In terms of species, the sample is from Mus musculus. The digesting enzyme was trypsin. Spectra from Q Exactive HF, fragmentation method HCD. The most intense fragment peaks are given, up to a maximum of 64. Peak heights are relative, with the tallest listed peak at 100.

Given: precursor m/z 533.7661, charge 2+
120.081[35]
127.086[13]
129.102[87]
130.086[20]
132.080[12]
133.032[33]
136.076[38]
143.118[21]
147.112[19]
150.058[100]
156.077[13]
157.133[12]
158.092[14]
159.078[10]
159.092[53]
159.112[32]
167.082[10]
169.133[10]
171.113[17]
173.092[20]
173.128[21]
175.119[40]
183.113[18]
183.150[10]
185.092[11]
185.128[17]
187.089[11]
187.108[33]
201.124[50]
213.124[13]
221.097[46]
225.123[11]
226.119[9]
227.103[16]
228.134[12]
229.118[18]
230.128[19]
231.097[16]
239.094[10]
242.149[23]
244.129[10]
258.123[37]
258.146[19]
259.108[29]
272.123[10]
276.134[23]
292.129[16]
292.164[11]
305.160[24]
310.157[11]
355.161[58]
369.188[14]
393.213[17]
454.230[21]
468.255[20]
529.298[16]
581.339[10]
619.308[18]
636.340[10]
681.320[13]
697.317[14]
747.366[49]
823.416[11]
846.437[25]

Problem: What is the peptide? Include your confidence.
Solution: KYTPEQVAM
Probability: 0.99

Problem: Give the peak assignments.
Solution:
150.058	y1
355.161	internal PEQ
747.366	b6
221.097	y2
136.076	immonium Y
846.437	b7
454.230	internal PEQV
619.308	b5
393.213	b3
310.157	b5(2+)
292.164	b2